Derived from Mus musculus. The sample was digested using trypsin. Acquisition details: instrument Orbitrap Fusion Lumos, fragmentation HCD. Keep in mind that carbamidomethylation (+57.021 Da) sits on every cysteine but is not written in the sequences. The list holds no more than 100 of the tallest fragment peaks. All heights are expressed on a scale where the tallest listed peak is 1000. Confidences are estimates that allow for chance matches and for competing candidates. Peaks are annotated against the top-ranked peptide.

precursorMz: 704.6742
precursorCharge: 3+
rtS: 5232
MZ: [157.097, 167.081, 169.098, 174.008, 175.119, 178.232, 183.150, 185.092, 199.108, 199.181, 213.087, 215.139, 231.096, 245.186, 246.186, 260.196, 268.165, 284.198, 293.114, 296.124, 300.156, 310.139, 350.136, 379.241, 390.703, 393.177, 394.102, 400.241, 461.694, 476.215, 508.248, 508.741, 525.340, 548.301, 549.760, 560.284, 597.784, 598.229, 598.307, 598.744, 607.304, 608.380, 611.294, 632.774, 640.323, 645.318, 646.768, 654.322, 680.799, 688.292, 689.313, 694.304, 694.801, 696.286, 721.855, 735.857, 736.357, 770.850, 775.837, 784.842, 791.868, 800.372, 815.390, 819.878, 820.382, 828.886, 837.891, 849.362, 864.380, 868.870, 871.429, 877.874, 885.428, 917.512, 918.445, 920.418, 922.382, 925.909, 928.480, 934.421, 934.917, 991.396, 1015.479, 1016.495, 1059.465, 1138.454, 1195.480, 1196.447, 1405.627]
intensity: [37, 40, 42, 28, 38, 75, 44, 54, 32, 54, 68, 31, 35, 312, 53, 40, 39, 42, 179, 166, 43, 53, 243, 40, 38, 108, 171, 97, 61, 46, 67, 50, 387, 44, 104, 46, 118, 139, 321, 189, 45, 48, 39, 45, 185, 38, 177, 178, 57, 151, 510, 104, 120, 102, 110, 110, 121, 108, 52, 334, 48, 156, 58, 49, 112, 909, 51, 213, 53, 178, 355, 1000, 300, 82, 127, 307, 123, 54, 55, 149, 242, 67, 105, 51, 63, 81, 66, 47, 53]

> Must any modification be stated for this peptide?
Yes, namely phosphorylation on S5.

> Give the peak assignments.
877.874 b15^2, 828.886 b15-H3PO4^2, 784.842 b13^2, 598.307 b5-H3PO4, 245.186 y2, 885.428 b16-H3PO4^2, 350.136 int YEG, 934.917 b16^2 M+1, 849.362 b14^2, 293.114 int YE, 868.870 b15-H2O^2, 654.322 b12-H3PO4^2, 646.768 b11^2, 394.102 int ES(ph)P, 800.372 b14-H3PO4^2, 934.421 b16^2, 922.382 b7, 736.357 b13-H3PO4^2 M+1, 694.801 b12-NH3^2, 597.784 b11-H3PO4^2, 735.857 b13-H3PO4^2, 694.304 b12-H2O^2, 696.286 b5, 400.241 b3, 1138.454 b9, 991.396 b8-H2O, 1195.480 b10, 461.694 b7^2, 925.909 b16-NH3^2, 1405.627 b12, 775.837 b13-H2O^2, 300.156 int EGL, 284.198 int GLI, 268.165 int GPI

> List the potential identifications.
1. SRRES(ph)PESEGPIYEGLIL [probable]

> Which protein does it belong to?
Vacuolar protein sorting-associated protein 35 (Vps35, Q9EQH3), residues 779 to 796.

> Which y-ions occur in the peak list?
y2.

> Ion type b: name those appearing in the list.
b3, b5, b7, b9, b10, b11, b12, b13, b14, b15 and b16.